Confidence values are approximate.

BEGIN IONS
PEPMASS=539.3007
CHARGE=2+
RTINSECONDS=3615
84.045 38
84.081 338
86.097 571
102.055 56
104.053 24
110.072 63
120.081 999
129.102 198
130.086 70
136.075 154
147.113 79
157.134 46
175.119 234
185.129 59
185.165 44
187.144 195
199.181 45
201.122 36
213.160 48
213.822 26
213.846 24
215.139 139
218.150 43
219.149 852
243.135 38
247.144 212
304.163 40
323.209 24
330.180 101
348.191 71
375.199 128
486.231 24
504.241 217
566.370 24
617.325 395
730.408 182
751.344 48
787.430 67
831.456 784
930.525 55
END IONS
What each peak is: 120.081: imm. F; 219.149: a2; 831.456: y7; 86.097: imm. L/I; 617.325: y5; 175.119: y1; 504.241: y4; 247.144: b2; 187.144: int TL-CO; 730.408: y6; 215.139: int TL; 375.199: y3; 330.180: b3-H2O; 348.191: b3; 102.055: imm. E; 930.525: y8; 304.163: y2; 243.135: int LE; 84.045: imm. E-H2O; 201.122: int VT; 486.231: y4-H2O
Matches:
#1 FVTLLEAER (near certain, 99%)
Elemental formula: C49H80N12O15 | Precursor error: +0.2 ppm | Intensity explained: 79% | Bond coverage: 8 of 8 | Stretches of unproven order: none

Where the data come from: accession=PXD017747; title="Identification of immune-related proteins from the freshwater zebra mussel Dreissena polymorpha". Organism of origin: Dreissena polymorpha. Digestion: trypsin. Instrument of acquisition: Q Exactive HF.